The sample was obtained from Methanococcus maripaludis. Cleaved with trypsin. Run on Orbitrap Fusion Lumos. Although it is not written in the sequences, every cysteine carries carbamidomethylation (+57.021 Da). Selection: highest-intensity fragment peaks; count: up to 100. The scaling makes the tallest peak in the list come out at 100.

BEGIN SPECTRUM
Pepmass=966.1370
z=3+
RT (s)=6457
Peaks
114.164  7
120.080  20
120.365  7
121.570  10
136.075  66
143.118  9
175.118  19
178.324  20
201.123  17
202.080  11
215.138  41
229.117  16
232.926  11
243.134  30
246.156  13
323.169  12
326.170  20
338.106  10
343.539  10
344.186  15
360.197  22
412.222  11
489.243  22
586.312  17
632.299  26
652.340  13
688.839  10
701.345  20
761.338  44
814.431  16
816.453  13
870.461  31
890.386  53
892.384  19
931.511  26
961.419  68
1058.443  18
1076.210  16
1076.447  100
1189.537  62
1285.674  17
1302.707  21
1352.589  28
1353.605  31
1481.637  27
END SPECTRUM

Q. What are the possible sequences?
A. ELTFLDLVNSGIIEYLDAEEE[Methyl]ENAR
Estimated confidence: 0.85

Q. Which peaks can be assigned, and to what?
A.
120.08: imm F
136.08: imm Y
175.12: y1
201.12: internal LD-CO
202.08: internal NS
215.14: a2
229.12: internal LD
243.13: b2
246.16: y2
326.17: b3-H2O
344.19: b3
360.20: y3
489.24: y4
586.31: b5-H2O
632.30: y5
701.35: b6-H2O
761.34: y6
814.43: b7-H2O
890.39: y7
931.51: b8
961.42: y8
1058.44: y9-H2O
1076.45: y9
1189.54: y10
1285.67: b12-NH3
1302.71: b12
1352.59: y11
1481.64: y12

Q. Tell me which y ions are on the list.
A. y1, y2, y3, y4, y5, y6, y7, y8, y9, y10, y11 and y12.

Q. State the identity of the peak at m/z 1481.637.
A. m/z 1481.637 corresponds to y12, i.e. the last 12 residues (EYLDAEEEENAR), charge 1+.

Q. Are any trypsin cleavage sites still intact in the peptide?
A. Missed sites: 0.

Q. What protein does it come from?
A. DNA-directed RNA polymerase subunit beta (rpoB_1, A0A2L1CBX1), residues 86 to 110 (shared; other genes: 3).